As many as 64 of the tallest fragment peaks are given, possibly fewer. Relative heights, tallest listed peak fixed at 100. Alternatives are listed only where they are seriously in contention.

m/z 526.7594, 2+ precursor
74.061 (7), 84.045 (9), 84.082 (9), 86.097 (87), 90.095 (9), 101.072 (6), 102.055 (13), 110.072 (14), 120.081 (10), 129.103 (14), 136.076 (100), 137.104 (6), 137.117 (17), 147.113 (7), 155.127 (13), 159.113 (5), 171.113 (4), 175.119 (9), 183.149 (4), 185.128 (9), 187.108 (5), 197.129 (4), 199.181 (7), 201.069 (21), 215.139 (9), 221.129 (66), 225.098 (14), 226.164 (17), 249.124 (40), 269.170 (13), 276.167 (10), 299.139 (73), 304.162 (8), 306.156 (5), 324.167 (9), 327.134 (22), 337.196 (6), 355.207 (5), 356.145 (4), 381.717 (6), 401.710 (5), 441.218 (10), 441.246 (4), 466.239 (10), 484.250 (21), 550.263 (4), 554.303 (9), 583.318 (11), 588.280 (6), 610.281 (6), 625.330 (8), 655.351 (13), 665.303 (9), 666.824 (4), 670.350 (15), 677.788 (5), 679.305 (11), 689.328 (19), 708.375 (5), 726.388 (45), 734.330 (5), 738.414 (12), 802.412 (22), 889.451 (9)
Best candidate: YYATLGDNK(+8.01)
Probability correct: 0.90
Modifications: a heavy SILAC label on K9
Chemical formula: C41[13C]6H69N9[15N]2O16
Calculated mass: 1051.5066 Da
Error: -2.2 ppm
Intensity explained: 46%
Cleavages seen: 7 of 8
Protein's organism: Drosophila melanogaster
Neutral mass: 1051.504 Da
Residues the ladder does not order: G6-D7
Identified fragments:
74.061 7 T immonium
84.045 9 ?
84.082 9 ?
86.097 87 L/I immonium
90.095 9 ?
101.072 6 ?
102.055 13 ?
110.072 14 ?
120.081 10 ?
129.103 14 ?
136.076 100 Y immonium
137.104 6 ?
137.117 17 y1-H2O
147.113 7 ?
155.127 13 y1
159.113 5 ?
171.113 4 int. LG
175.119 9 ?
183.149 4 ?
185.128 9 ?
187.108 5 ?
197.129 4 int. TL-H2O
199.181 7 ?
201.069 21 ?
215.139 9 int. TL
221.129 66 ?
225.098 14 ?
226.164 17 ?
249.124 40 ?
269.170 13 y2
276.167 10 ?
299.139 73 a2
304.162 8 ?
306.156 5 ?
324.167 9 ?
327.134 22 b2
337.196 6 ?
355.207 5 ?
356.145 4 ?
381.717 6 ?
401.710 5 ?
441.218 10 y4
441.246 4 ?
466.239 10 ?
484.250 21 ?
550.263 4 ?
554.303 9 y5
583.318 11 ?
588.280 6 ?
610.281 6 ?
625.330 8 ?
655.351 13 y6
665.303 9 ?
666.824 4 ?
670.350 15 ?
677.788 5 ?
679.305 11 ?
689.328 19 ?
708.375 5 y7-H2O
726.388 45 y7
734.330 5 ?
738.414 12 ?
802.412 22 ?
889.451 9 y8

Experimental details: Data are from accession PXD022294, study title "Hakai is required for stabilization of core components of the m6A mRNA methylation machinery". Sample species: Drosophila melanogaster. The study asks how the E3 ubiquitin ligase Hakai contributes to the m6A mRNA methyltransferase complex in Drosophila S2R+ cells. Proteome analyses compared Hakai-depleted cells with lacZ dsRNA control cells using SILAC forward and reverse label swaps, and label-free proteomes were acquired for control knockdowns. Experimental condition: strain: S2R+; material: cells; silac mix: Hakai knockdown (heavy) vs lacZ control knockdown (light), forward. Digested with trypsin. Instrument: Q Exactive Plus; fragmentation: HCD.